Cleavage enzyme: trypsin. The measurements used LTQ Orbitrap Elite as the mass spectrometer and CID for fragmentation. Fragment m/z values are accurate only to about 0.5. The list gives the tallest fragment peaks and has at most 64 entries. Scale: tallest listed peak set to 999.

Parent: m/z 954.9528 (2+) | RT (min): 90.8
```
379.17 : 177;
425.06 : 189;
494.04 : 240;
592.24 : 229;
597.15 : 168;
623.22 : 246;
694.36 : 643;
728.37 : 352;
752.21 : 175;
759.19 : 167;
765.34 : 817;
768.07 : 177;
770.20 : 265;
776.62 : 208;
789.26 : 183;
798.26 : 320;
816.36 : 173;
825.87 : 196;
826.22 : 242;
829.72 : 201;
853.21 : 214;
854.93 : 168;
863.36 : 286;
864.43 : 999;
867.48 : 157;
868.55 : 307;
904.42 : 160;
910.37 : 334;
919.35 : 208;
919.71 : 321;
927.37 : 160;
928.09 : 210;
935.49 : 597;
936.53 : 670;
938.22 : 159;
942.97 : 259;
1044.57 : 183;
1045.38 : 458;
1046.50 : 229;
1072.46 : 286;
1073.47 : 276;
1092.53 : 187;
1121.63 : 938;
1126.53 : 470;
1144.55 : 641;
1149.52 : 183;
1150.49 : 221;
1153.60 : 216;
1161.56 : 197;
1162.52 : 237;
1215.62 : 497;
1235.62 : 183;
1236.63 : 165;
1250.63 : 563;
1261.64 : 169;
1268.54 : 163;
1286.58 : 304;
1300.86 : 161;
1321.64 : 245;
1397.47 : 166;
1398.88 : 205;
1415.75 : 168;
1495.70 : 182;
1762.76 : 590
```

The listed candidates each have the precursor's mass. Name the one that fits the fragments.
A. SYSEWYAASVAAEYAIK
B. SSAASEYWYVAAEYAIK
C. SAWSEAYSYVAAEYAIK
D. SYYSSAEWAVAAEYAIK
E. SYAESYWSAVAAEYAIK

Answer: D
Matched fragment ions of the b and y series: 13 for A, 12 for B, 11 for C, 17 for D and 13 for E.

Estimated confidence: 0.99
Peak annotations:
* 623.22 = y5
* 694.36 = y6
* 765.34 = y7
* 864.43 = y8
* 935.49 = y9
* 1121.63 = y10
* 1250.63 = y11
* 1321.64 = y12
* 1495.70 = y14
* 1045.38 = b9
* 1144.55 = b10
* 1215.62 = b11
* 1286.58 = b12
* 1762.76 = b16
* 770.20 = b7-H2O
* 1126.53 = b10-H2O
* 1268.54 = b12-H2O
* 1046.50 = b9 M+1